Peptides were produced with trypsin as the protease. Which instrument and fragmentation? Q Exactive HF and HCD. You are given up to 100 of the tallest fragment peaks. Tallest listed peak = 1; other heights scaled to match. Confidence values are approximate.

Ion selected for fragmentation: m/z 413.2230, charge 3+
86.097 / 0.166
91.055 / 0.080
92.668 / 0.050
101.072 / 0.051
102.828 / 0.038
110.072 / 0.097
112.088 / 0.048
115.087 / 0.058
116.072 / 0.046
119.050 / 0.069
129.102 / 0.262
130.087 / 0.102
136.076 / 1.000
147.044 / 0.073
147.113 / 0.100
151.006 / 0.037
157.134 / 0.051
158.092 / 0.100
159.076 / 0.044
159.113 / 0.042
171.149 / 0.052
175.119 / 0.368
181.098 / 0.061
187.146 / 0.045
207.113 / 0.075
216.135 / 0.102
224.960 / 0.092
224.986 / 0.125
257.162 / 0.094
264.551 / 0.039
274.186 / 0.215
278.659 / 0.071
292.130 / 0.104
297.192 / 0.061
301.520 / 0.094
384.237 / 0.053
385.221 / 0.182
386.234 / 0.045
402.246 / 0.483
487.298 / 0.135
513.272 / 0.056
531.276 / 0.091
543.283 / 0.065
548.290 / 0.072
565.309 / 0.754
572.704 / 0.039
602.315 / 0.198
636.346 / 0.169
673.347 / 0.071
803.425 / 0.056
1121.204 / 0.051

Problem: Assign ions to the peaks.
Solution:
y1 +R 175.119
y2 +V 274.186
y3 +Q 402.246
y4 +Y 565.309
y5 +A 636.346
b2 +SK 216.135
b5 +VTD 531.276
b6 +A 602.315
b7 +A 673.347
y1-NH3 158.092
y2-NH3 257.162
y3-H2O 384.237
y3-NH3 385.221
b3-H2O 297.192
b5-H2O 513.272
YQ internal 292.130
imm(Q) 101.072
imm(R-NH3) 112.088
imm(Y) 136.076

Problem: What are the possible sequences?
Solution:
1) SKVTDAAYQVR, probability 98%

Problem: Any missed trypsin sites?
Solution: The enzyme failed to cut after K2, giving a count of 1.